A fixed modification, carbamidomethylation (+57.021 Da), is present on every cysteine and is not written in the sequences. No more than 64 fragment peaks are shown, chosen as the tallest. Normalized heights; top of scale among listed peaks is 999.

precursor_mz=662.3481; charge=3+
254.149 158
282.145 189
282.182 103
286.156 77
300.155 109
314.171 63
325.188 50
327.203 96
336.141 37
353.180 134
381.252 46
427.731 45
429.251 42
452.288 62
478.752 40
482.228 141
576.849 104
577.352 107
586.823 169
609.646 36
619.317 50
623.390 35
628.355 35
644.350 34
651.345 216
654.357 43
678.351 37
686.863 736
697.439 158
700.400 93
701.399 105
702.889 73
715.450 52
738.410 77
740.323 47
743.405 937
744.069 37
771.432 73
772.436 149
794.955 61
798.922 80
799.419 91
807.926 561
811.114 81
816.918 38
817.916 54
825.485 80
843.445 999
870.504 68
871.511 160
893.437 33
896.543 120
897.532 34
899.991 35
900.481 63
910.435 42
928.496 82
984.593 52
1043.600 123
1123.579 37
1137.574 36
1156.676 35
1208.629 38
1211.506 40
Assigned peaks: 715.45 is y6, 586.82 is y10^2+, 651.35 is y11^2+, 686.86 is y12^2+, 743.41 is y13^2+, 807.93 is y14^2+, 843.45 is y15^2+, 899.99 is y16^2+, 928.50 is y17^2+, 300.16 is b3, 697.44 is y6-H2O, 678.35 is y12-NH3^2+, 798.92 is y14-H2O^2+, 799.42 is y14-NH3^2+, 282.15 is b3-H2O, 353.18 is b4-H2O, 482.23 is b5-H2O, 314.17 is IAE internal, 327.20 is NIV internal
Assignment: EGIAELAEGREDLTNIVR, probability 0.99
Explained intensity: 62%; Bonds covered: 9 of 17; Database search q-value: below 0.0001; Protein: Methyl-accepting chemotaxis protein DifA (difA, Q1CXR0); Protein positions: 303-320; Observed mass: 1984.022 Da

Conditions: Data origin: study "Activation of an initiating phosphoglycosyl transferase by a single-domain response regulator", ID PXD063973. Species of origin: Myxococcus xanthus DK 1622. The study asks how the phosphorylated single-domain response regulator EpsW activates exopolysaccharide biosynthesis in Myxococcus xanthus. It compares whole-cell proteomes of an epsW deletion mutant and wild type, and uses MiniTurbo proximity labelling (mTurbo-EpsW versus an sfGFP-mTurbo control) in wild type, difE and difD difG mutant backgrounds to find EpsW interaction partners. Sample conditions: strain: DK1622 background; material: cells. The sample was digested using trypsin. The instrument in this experiment was Orbitrap Exploris 480; ions were fragmented by HCD.